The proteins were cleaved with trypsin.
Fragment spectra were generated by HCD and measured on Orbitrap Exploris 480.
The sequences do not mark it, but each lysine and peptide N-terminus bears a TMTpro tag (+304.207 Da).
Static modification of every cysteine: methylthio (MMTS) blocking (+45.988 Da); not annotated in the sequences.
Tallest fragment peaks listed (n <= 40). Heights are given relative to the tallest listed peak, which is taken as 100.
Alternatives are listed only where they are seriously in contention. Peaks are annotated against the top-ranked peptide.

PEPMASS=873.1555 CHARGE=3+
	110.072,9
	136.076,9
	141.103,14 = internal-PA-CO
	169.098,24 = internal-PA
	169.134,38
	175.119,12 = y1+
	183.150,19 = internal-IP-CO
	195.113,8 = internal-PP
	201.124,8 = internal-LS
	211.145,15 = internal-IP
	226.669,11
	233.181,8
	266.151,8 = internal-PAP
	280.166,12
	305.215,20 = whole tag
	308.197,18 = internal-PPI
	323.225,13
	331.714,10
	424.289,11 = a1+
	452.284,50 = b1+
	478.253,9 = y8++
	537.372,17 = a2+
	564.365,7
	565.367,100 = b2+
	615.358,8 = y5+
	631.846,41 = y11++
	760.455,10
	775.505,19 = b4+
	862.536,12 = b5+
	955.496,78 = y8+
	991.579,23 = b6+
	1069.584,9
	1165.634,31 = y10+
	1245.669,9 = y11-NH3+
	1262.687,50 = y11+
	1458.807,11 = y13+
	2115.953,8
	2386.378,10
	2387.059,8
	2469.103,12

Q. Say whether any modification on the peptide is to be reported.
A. None.

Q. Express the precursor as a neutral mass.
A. With 1.00728 as the proton mass, (m/z − 1.00728) × 3 = 2616.445 Da.

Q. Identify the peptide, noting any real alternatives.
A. {"FIPLSEPAPVPPIPNEQQLAR": "secure, 99%"}